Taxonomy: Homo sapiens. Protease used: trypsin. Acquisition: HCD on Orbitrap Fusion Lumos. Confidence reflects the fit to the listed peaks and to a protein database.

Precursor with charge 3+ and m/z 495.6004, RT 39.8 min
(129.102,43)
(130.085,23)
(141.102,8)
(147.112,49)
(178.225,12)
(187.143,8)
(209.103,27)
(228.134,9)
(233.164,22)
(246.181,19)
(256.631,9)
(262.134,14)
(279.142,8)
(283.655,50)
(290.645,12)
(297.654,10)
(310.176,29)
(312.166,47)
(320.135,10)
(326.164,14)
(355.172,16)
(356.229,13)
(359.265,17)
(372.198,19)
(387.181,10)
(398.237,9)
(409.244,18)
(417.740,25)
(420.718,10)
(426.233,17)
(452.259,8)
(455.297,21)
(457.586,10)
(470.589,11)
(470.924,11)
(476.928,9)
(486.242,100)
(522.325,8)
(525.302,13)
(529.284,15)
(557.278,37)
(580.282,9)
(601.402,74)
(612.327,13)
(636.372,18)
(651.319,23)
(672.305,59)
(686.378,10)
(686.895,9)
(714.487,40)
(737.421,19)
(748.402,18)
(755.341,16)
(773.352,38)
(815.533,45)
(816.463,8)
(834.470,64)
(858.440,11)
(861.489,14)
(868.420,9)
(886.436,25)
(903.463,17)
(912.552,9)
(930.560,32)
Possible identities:
1) HAEK[+114.0429]APTNIVYK (confidence 0.99)
Monoisotopic mass: 1483.7783 Da
Precursor error: +0.7 ppm
Explained intensity: 31%
Backbone bonds with an ion: 9 of 11
Protein match: Replication protein A 32 kDa subunit (RPA2, P15927)
Protein positions: 82-93
Taxon: Homo sapiens
Precursor neutral mass: 1483.779 Da
Residues the ladder does not order: H1-A2, E3-K4
Peak annotations:
129.10  y1-H2O
130.09  y1-NH3
147.11  y1
209.10  b2
290.65  b4++
310.18  y2
320.14  b3-H2O
326.16  b5++
409.24  y3
417.74  y7++
426.23  y10+++
522.33  y4
525.30  int. PTNIV
580.28  b4
636.37  y5
651.32  b5
737.42  y6
816.46  y7-H2O
834.47  y7